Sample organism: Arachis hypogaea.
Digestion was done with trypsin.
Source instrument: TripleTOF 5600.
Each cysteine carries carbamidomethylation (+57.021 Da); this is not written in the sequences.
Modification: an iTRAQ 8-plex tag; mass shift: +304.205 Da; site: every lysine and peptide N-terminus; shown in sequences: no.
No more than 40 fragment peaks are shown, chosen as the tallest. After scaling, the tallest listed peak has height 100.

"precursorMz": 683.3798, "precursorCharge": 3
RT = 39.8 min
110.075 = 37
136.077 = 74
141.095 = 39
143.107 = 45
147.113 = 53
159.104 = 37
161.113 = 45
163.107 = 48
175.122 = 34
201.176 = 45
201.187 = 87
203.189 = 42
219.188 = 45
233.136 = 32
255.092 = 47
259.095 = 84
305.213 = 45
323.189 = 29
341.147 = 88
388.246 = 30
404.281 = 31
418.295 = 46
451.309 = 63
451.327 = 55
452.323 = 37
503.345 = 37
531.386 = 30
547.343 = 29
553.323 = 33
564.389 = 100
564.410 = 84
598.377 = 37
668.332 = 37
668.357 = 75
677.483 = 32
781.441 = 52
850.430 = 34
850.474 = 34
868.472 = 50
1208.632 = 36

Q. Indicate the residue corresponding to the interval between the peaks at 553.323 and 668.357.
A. Observed 115.034, residue mass 115.027, matched to aspartate (D).

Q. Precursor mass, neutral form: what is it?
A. By the relation M = (m/z − 1.00728) × 3, M is 2047.118 Da.

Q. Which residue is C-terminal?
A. K, lysine.

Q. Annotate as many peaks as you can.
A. 564.410 -> y2 +LK | 677.483 -> y3 +I | 553.323 -> b2 +TF | 668.357 -> b3 +D | 781.441 -> b4 +L | 868.472 -> b5 +S | 1208.632 -> b8 +PQD | 850.474 -> b5-H2O | 341.147 -> int. PQD | 136.077 -> immonium Y | 305.213 -> whole tag

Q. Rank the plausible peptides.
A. TFDLSPQDYILK (0.99)

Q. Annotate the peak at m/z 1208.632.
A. The peak at m/z 1208.632 is b8: the first 8 residues (TFDLSPQD), charge 1+.

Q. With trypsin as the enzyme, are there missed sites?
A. No.

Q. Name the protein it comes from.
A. Aspartic proteinase (Ahy_A04g021191, A0A445DJY5), residues 457 to 468.